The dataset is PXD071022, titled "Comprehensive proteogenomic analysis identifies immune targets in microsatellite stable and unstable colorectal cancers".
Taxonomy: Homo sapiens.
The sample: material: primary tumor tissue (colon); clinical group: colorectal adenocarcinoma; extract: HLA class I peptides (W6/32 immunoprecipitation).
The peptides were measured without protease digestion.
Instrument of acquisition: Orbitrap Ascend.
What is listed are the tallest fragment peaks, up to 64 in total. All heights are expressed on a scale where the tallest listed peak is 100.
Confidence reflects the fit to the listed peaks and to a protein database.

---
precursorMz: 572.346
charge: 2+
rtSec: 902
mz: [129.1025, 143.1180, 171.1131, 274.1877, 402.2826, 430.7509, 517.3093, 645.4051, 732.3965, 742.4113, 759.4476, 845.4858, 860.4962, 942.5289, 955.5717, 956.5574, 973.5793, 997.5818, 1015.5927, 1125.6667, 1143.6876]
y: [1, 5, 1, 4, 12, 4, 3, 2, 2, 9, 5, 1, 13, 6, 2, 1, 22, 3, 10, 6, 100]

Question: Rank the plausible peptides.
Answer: {"AVITNKDVRK": 0.99}

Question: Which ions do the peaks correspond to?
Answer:
402.2826 → y3
517.3093 → y4
645.4051 → y5
759.4476 → y6
860.4962 → y7
430.7509 → y7(2+)
973.5793 → y8
171.1131 → b2
742.4113 → b7
997.5818 → b9
129.1025 → y1-H2O
955.5717 → y8-H2O
956.5574 → y8-NH3
143.1180 → a2
1143.6876 → prec

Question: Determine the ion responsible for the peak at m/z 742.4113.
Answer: m/z 742.4113, ion b7, the first 7 residues (AVITNKD), charge 1+.

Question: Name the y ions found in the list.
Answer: y3, y4, y5, y6, y7 and y8.

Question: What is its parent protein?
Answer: Eukaryotic translation initiation factor 3 subunit E (EIF3E, P60228), residues 260 to 269.